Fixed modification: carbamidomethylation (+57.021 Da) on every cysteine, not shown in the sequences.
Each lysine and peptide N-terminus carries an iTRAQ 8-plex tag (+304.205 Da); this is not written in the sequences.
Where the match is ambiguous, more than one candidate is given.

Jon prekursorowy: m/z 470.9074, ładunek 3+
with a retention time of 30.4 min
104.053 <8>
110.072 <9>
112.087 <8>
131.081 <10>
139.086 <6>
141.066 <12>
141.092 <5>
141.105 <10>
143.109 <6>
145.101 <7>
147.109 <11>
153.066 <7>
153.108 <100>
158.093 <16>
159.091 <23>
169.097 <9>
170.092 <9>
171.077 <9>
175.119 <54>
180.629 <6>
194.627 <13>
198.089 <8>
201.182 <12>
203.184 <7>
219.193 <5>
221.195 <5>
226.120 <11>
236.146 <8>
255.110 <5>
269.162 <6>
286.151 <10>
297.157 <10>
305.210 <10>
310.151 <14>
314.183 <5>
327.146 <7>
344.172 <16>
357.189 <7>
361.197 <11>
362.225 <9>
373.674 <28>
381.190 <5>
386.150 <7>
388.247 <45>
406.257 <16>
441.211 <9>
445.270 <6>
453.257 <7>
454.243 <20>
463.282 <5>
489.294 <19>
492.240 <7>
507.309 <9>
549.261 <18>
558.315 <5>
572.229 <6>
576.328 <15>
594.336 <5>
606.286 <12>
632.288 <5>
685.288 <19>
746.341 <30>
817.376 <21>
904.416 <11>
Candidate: TTSAGT[-18.0106]GGMWR
Confidence: very likely
Chemical formula: C53[13C]7H95N18[15N]O18S | Precursor error: -1.7 ppm | Explained intensity: 42% | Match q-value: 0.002 | Protein match: Protein transport protein Sec61 subunit beta (SEC61B, A0A452G3B2) | Neutral mass: 1409.700 Da
Explained peaks:
104.053	M immonium
112.087	R-NH3 immonium
158.093	y1-NH3
159.091	W immonium
175.119	y1
198.089	GT[-18.0106]G internal
255.110	GT[-18.0106]GG internal
305.210	intact tag
344.172	y2-NH3
361.197	y2
373.674	y7(2+)
406.257	b1
489.294	b2-H2O
492.240	y3
507.309	b2
549.261	y4
576.328	b3-H2O
594.336	b3
606.286	y5
746.341	y7
817.376	y8
904.416	y9

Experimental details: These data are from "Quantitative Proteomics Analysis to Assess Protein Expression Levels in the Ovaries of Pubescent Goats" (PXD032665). Source organism: Capra hircus. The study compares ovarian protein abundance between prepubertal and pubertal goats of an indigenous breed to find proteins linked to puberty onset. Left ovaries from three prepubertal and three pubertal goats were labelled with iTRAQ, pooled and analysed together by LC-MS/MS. The sample: strain: Anhui white goat; material: ovary; itraq mix: prepubertal and pubertal ovaries. The protein sample was treated with trypsin for digestion. Measured on Q Exactive HF.